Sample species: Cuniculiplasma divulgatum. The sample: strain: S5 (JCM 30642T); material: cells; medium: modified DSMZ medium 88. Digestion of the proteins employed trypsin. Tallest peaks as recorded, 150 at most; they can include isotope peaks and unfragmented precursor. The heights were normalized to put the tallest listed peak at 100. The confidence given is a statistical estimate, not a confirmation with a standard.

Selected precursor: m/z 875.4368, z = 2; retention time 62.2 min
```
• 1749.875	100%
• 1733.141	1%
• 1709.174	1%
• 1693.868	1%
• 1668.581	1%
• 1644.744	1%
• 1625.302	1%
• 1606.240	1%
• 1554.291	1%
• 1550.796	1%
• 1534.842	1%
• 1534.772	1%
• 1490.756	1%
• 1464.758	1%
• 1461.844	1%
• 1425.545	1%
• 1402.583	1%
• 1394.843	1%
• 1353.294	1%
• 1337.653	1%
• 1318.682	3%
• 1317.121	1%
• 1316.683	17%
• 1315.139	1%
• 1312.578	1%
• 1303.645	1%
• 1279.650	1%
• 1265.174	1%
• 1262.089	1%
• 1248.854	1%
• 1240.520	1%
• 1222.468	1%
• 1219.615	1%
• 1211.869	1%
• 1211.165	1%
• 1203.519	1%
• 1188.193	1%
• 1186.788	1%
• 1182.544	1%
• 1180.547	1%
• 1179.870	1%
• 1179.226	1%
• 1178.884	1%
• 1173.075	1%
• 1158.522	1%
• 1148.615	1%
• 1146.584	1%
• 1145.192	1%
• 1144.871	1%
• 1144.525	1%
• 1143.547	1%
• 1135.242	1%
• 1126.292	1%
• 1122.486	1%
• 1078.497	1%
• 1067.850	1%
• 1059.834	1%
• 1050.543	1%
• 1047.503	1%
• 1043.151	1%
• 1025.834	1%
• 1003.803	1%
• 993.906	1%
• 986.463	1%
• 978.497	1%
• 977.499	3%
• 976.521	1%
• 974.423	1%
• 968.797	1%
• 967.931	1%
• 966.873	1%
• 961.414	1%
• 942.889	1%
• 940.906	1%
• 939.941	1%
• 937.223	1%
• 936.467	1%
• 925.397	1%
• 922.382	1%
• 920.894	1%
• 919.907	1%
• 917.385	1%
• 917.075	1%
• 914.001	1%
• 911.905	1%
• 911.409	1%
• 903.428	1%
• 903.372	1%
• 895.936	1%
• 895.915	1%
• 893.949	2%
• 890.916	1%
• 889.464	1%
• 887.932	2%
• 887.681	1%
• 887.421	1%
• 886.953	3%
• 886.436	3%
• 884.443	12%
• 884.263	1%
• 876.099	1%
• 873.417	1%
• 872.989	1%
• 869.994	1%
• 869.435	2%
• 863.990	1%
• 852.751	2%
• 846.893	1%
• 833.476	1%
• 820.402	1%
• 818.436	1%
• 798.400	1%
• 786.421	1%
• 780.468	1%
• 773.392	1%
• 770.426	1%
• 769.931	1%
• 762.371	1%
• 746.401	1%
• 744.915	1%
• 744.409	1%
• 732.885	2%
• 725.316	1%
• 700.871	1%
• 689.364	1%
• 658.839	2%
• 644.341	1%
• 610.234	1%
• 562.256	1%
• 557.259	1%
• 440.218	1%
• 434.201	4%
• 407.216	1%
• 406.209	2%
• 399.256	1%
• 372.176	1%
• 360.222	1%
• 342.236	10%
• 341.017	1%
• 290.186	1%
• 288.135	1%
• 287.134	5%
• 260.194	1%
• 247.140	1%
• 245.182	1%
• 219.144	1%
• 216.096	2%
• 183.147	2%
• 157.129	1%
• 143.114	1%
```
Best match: SQAFPIEPDNYVELK (probable, 90%)
Chemical formula: C80H120N18O26
Theoretical neutral mass: 1748.8621 Da
Precursor mass error: -1.8 ppm
Measured neutral mass: 1748.859 Da
Annotation: 1316.683 y11+, 287.134 b3+, 434.201 b4+, 977.499 y8+, 658.839 y11++, 406.209 a4+, 216.096 b2+, 978.497 y8+ isotope, 1534.772 y13+, 773.392 b7+, 288.135 b3+ isotope, 644.341 b6+, 260.194 y2+, 1219.615 y10+, 407.216 a4+ isotope